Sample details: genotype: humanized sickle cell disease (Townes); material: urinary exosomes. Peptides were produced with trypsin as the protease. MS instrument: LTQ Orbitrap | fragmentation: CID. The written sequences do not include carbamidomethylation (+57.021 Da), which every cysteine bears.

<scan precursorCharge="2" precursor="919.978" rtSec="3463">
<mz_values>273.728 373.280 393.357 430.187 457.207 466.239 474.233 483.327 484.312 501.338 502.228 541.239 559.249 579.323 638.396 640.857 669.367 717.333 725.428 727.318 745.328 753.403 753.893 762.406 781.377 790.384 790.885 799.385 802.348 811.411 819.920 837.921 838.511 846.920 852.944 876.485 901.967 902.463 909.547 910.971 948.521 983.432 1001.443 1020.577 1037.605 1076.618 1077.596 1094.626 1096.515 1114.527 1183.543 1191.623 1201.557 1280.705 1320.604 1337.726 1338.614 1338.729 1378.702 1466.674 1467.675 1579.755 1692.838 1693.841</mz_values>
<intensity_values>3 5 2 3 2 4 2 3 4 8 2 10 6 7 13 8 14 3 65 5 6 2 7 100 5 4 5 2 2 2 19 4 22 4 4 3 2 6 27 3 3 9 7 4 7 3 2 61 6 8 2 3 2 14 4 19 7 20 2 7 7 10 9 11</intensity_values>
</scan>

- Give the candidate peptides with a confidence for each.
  {"SLDWGWGQAISHQLLK": 0.99}

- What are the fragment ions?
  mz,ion
373.280,y3
430.187,int(WGW)
466.239,int(ISHQ)
474.233,a4
483.327,y4-H2O
484.312,y4-NH3
501.338,y4
502.228,b4
541.239,b5-H2O
559.249,b5
638.396,y5
640.857,y11++
669.367,y12++
717.333,a6
725.428,y6
727.318,b6-H2O
745.328,b6
753.403,y13-H2O++
753.893,y13-NH3++
762.406,y13++
781.377,b14-H2O++
790.384,b14++
790.885,b14++ isotope
802.348,b7
811.411,y14-NH3++
819.920,y14++
837.921,b15-H2O++
838.511,y7
846.920,b15++
909.547,y8
910.971,p-H2O++
983.432,b9-H2O
1001.443,b9
1020.577,y9-NH3
1037.605,y9
1076.618,y10-H2O
1077.596,y10-NH3
1094.626,y10
1096.515,b10-H2O
1114.527,b10
1183.543,b11-H2O
1201.557,b11
1280.705,y11
1320.604,b12-H2O
1337.726,y12
1338.614,b12
1338.729,y12 isotope
1466.674,b13
1467.675,b13 isotope
1579.755,b14
1692.838,b15
1693.841,b15 isotope